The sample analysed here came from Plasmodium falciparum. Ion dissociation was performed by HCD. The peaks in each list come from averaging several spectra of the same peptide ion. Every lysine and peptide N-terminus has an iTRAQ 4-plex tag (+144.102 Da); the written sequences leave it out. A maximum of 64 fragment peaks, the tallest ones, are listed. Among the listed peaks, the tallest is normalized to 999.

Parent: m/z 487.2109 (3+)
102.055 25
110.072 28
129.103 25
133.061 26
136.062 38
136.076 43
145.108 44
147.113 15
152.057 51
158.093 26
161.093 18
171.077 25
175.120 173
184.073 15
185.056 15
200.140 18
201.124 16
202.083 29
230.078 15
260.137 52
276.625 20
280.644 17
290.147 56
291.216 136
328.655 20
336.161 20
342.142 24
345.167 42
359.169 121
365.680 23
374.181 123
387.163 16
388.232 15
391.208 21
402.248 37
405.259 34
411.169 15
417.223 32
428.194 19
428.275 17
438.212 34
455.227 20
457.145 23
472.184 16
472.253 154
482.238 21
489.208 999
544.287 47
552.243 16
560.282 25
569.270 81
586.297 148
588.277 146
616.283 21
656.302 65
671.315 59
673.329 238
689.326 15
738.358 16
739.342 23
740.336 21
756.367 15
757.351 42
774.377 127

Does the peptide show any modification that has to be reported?
Yes. Mods: phosphorylation on S9.

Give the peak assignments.
489.208 is b3; 673.329 is y6-H3PO4; 175.120 is y1; 472.253 is y4-H3PO4; 586.297 is y5-H3PO4; 588.277 is b4; 774.377 is y7-H3PO4; 374.181 is b2; 359.169 is y3-H3PO4; 671.315 is b5-H2O; 290.147 is y2; 260.137 is b1; 145.108 is whole tag; 202.083 is int. SN; 158.093 is y1-NH3; 560.282 is a4; 457.145 is y3; 472.184 is b3-NH3; 201.124 is int. VT; 184.073 is int. SN-H2O; 230.078 is int. ND; 689.326 is b5

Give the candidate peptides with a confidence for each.
DNDVTSNLS(ph)DR (confident, 99%)